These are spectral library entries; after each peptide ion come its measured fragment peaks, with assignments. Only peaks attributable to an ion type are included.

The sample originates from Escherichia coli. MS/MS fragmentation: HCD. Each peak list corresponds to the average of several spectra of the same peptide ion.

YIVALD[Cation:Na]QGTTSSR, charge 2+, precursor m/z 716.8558
112.087 16 imm R-NH3
136.076 85 imm Y
143.118 6 VA-CO internal
158.092 13 y1-NH3
171.113 7 VA internal
175.119 74 y1
249.160 100 a2
262.153 7 y2
277.155 59 b2
376.224 14 b3
447.259 8 b4
578.781 8 y11²⁺
635.325 7 y12²⁺
697.354 51 b6
707.851 28 precursor-H2O²⁺
719.337 6 y7-NH3
736.358 34 y7
856.339 8 y8-NH3
969.426 9 y9-NH3
1040.463 20 y10-NH3
1139.532 23 y11-NH3
Estimated probability: 99%

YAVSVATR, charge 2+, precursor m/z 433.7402
136.076 100 imm Y
157.109 4 y1-H2O
158.092 16 y1-NH3
173.094 4 AT internal
175.119 50 y1
207.113 63 a2
235.107 42 b2
259.140 8 y2-NH3
276.168 3 y2
330.177 9 y3-NH3
347.204 11 y3
446.273 14 y4
533.304 60 y5
632.372 57 y6
692.355 15 b7
693.369 4 b7 isotope
703.410 24 y7
Estimated probability: 99%

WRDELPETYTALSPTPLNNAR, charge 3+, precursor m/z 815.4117
175.119 8 y1
201.124 5 LS internal
227.103 8 PE internal
246.156 5 y2
310.140 6 PET-H2O internal
328.151 6 PET internal
342.693 9 y6²⁺
441.743 5 y8²⁺
474.243 4 y4
514.245 5 b8²⁺
587.254 5 b4
637.296 13 b10-H2O²⁺
646.299 6 b10²⁺
672.814 9 b11-H2O²⁺
681.820 5 b11²⁺
684.380 30 y6
700.341 23 b5
785.427 7 y7
864.470 5 y8-H2O
865.460 5 y8-NH3
882.481 100 y8
926.437 13 b7
969.513 52 y9
1009.473 7 b8-H2O
1027.481 11 b8
1082.596 18 y10
1153.632 7 y11
1190.548 7 b9
1254.680 4 y12
1334.639 5 a11
1362.635 13 b11
1475.718 5 b12
1562.750 6 b13
Estimated probability: 99%

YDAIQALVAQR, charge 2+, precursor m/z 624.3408
136.074 21 imm Y
175.117 10 y1
242.148 4 IQ internal
251.100 12 a2
279.094 59 b2
286.150 2 y2-NH3
300.152 3 DAI internal
303.176 4 y2
350.131 66 b3
357.185 3 y3-NH3
374.211 23 y3
384.224 9 AIQA internal
435.219 10 a4
463.216 5 b4
473.279 22 y4
586.360 28 y5
657.397 58 y6
662.310 3 b6
768.429 15 y7-NH3
785.454 100 y7
898.536 20 y8
952.550 3 y9-NH3
969.573 19 y9
1084.594 9 y10
Estimated probability: 99%

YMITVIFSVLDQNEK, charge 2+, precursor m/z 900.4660
120.081 11 imm F
129.103 8 y1-H2O
136.076 34 imm Y
147.113 9 y1
197.129 15 IT-H2O internal
201.124 14 TV internal
215.140 17 IT internal
217.138 14 MI-CO internal
245.133 10 MI internal
267.117 99 a2
295.112 100 b2
328.170 20 MIT-H2O internal
346.178 24 MIT internal
373.173 8 y3-NH3
390.200 22 y3
408.196 16 b3
491.234 40 b4-H2O
500.248 11 y4-H2O
501.230 23 y4-NH3
509.244 14 b4
518.258 30 y4
590.302 22 b5-H2O
608.312 9 b5
633.285 43 y5
746.370 41 y6
845.438 20 y7
932.471 48 y8
1079.539 68 y9
1192.624 60 y10
1291.692 16 y11
1392.741 23 y12
1505.825 7 y13
Estimated probability: 99%